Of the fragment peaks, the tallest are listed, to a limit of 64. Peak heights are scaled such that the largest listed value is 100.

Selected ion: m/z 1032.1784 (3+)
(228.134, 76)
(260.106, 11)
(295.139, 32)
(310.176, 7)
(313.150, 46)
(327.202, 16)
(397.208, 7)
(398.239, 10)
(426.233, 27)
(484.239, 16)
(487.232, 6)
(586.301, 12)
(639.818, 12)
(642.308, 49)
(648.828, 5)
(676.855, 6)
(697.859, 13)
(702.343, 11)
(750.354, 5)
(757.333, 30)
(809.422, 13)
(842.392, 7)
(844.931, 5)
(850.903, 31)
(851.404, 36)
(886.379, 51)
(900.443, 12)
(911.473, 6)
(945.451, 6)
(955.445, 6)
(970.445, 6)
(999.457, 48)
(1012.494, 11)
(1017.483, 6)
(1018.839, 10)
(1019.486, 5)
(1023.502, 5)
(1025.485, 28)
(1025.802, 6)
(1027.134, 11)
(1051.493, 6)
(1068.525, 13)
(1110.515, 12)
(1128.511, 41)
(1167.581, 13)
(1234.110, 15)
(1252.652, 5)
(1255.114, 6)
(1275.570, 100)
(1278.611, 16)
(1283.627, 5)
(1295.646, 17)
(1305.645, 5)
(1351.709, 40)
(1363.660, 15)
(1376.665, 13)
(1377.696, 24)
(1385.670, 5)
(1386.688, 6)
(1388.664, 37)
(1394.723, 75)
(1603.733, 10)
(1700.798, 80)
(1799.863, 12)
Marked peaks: 228.13 -> b2, 260.11 -> int. VC[Carbamidomethyl], 295.14 -> int. PSQ-H2O, 310.18 -> y2, 313.15 -> int. PSQ, 327.20 -> b3, 397.21 -> y3, 426.23 -> int. PSQI, 484.24 -> y4, 487.23 -> b4, 586.30 -> b5, 639.82 -> b11-NH3^2, 642.31 -> y6, 697.86 -> b12^2, 702.34 -> int. PSQIFE, 750.35 -> y13-NH3^2, 757.33 -> y7, 842.39 -> y15-NH3^2, 844.93 -> b15-H2O^2, 850.90 -> y15^2, 851.40 -> y15^2+i, 886.38 -> y8, 900.44 -> y16^2, 999.46 -> y9, 1128.51 -> y10, 1255.11 -> y22^2, 1275.57 -> y11, 1278.61 -> b11-NH3, 1295.65 -> b11, 1377.70 -> b12-NH3, 1388.66 -> y12, 1394.72 -> b12, 1603.73 -> y14, 1700.80 -> y15, 1799.86 -> y16
First choice: LNVC[Carbamidomethyl]VSK[Carbamyl]QHSVVPSQIFELEDGTSSYK (prob. 0.99)
Monoisotopic mass: 3093.5077 Da | Precursor error: +1.8 ppm | Explained intensity: 77% | Bond coverage: 17 of 26 | Protein: Heterogeneous nuclear ribonucleoprotein L-like (HNRNPLL, Q8WVV9) | Taxon: Homo sapiens

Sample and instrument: This one is from Homo sapiens. Experimental condition: strain: LoVo. Protease: trypsin. Peptide fragmentation: HCD.